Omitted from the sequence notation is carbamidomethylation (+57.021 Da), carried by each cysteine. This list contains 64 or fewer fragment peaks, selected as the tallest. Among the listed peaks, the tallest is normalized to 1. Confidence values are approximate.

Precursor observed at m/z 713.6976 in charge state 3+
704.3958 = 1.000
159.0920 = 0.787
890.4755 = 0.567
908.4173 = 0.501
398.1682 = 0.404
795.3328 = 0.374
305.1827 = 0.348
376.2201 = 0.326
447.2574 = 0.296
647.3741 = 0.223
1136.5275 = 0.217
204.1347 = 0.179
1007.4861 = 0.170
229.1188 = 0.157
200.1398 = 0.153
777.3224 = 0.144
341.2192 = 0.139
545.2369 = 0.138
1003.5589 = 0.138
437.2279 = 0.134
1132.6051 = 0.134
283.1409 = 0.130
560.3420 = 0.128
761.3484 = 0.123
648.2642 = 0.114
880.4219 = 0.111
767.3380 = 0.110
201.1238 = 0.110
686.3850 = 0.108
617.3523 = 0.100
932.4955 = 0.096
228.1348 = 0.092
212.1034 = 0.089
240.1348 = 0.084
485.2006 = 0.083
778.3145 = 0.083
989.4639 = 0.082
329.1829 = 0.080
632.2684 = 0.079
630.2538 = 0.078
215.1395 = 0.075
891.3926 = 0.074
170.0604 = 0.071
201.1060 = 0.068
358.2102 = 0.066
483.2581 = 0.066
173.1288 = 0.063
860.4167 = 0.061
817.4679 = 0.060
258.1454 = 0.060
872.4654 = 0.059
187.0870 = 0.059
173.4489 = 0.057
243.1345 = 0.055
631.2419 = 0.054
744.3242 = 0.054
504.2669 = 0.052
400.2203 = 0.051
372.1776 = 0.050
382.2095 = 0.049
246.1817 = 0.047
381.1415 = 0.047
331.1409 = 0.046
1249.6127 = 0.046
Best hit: FPNADSYIVELWGSLAATGK (confidence 0.98)
Molecular formula: C99H147N23O30; Precursor error: +1.2 ppm; Taxon: Fusobacterium nucleatum; Neutral mass: 2138.071 Da; Residues whose order the peaks leave open: F1-D5, G19-K20
Assignments:
mz,ion
159.09,W immonium
173.13,internal-SL-28
201.12,internal-SL
204.13,y2
212.10,internal-PN
215.14,internal-EL-28
229.12,internal-VE
240.13,internal-GSL-18
243.13,internal-EL
258.15,internal-GSL
283.14,internal-PNA
305.18,y3
329.18,internal-GSLA
331.14,internal-WGS
358.21,y4-18
376.22,y4
398.17,internal-PNAD
437.23,y9-17^2
447.26,y5
485.20,internal-PNADS
545.24,b5
560.34,y6
632.27,b6
647.37,y7
648.26,internal-PNADSY
686.39,y8-18
704.40,y8
767.34,a7
777.32,b7-18
795.33,b7
872.47,y9-18
880.42,a8
890.48,y9
891.39,b8-17
908.42,b8
1003.56,y10
1007.49,b9
1132.61,y11
1136.53,b10
1249.61,b11

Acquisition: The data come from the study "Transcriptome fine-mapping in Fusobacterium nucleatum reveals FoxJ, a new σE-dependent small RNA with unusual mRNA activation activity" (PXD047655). The sample analysed here came from Fusobacterium nucleatum subsp. nucleatum ATCC 23726. Recorded for this sample: strain: ATCC 23726; material: cells; genome: NZ_CP028109.1. The peptides result from digestion with trypsin. Run on Orbitrap Fusion, fragmented with HCD.